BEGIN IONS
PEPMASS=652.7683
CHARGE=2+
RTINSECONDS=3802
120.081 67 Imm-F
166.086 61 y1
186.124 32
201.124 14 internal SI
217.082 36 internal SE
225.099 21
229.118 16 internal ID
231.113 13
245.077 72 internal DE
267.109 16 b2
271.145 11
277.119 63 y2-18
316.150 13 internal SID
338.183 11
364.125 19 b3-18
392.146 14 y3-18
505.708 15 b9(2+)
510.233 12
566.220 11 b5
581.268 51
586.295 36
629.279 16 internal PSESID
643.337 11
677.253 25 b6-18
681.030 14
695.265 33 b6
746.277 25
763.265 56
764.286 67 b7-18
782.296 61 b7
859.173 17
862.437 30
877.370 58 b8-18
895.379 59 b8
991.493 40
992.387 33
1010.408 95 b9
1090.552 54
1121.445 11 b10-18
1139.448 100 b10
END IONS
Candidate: EHDPSESIDEF [almost certain]
Modifications: none | Molecular formula: C55H77N13O24 | Precursor error: +1.2 ppm | Source protein: Bcl-2-associated transcription factor 1 (BCLAF1, Q9NYF8) | Protein positions: 192-202 | Observed mass: 1303.522 Da | Stretches of unproven order: E1-H2, D3-S5

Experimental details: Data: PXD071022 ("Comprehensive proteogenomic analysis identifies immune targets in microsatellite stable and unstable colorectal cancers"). Source species: Homo sapiens. Sample conditions: material: primary tumor tissue (colon); clinical group: colorectal adenocarcinoma; extract: HLA class I peptides (W6/32 immunoprecipitation). Data were acquired on peptides that had not been treated with a protease. These spectra were measured on Orbitrap Ascend.